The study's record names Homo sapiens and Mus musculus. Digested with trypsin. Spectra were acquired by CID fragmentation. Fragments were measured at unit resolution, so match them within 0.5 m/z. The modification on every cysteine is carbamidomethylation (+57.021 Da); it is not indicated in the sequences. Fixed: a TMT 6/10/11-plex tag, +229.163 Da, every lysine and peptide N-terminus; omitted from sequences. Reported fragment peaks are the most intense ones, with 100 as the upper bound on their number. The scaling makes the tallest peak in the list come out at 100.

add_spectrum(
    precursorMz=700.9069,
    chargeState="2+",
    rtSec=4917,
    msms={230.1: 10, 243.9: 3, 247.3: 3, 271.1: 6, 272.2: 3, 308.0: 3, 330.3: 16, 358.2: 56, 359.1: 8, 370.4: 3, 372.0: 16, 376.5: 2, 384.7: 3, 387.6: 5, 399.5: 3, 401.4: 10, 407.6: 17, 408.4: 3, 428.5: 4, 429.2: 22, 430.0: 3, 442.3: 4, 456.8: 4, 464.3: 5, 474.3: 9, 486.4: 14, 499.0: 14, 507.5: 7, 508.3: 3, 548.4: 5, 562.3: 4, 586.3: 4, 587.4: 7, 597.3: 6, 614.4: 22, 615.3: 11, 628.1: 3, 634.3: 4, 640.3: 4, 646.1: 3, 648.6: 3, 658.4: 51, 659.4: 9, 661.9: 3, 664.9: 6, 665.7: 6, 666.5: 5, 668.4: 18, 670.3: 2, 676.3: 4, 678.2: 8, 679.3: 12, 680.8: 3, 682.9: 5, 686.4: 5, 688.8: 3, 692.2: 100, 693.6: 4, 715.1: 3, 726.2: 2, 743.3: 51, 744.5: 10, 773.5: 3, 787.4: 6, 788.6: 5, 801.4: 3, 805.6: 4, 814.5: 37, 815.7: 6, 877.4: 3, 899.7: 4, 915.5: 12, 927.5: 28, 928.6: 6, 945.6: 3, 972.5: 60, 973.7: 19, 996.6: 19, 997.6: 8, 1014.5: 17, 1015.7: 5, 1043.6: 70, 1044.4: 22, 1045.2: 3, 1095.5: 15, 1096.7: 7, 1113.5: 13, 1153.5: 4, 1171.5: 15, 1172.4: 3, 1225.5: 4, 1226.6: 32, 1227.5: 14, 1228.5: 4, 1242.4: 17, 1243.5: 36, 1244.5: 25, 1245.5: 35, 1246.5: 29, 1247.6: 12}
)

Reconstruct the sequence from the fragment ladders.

Neutral precursor mass: 1399.799 Da, from m/z 700.9069 at charge 2+.

Reading from the C-terminal end, the y series starts at water plus a proton (19.018):
y? 474.3: +455.3 = an unresolved gap
y? 587.4: +113.1 = L/I
y? 658.4: +71.0 = A
y? 787.4: +129.0 = E
y? 915.5: +128.1 = Q
y? 972.5: +57.0 = G
y? 1043.6: +71.1 = A
MH+ - last y ion: 357.2 = Q with the terminal +229.16

b series (read from the N-terminus; start 1.007, a proton):
b1 358.2: +357.2 = Q with the terminal +229.16
b2 429.2: +71.0 = A
b4 614.4: +185.2 = a gap consistent with A + N, or G + Q
b5 743.3: +128.9 = E
b6 814.5: +71.2 = A
b7 927.5: +113.0 = L/I
b8 1014.5: +87.0 = S
b9 1113.5: +99.0 = V
b10 1226.6: +113.1 = L/I
From the end of the b ladder to the whole peptide (MH+, less water): 156.2 = R

The spectrum is assigned to QAGQEALSVLR, calculated mass 1399.799 Da. The mass differences alone cannot distinguish L from I.

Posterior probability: 99%
Peak assignments: [(271.1, "y2-NH3"), (330.3, "a1"), (358.2, "b1"), (359.1, "b1+i"), (429.2, "b2"), (430.0, "b2+i"), (474.3, "y4"), (586.3, "a4"), (587.4, "y5"), (597.3, "b4-NH3"), (614.4, "b4"), (615.3, "b4+i"), (640.3, "y6-H2O"), (658.4, "y6"), (659.4, "y6+i"), (692.2, "prec-H2O²⁺"), (743.3, "b5"), (744.5, "b5+i"), (787.4, "y7"), (814.5, "b6"), (915.5, "y8"), (927.5, "b7"), (928.6, "b7+i"), (972.5, "y9"), (996.6, "b8-H2O"), (997.6, "b8-H2O+i"), (1014.5, "b8"), (1015.7, "b8+i"), (1043.6, "y10"), (1044.4, "y10+i"), (1095.5, "b9-H2O"), (1113.5, "b9"), (1226.6, "b10"), (1227.5, "b10+i")]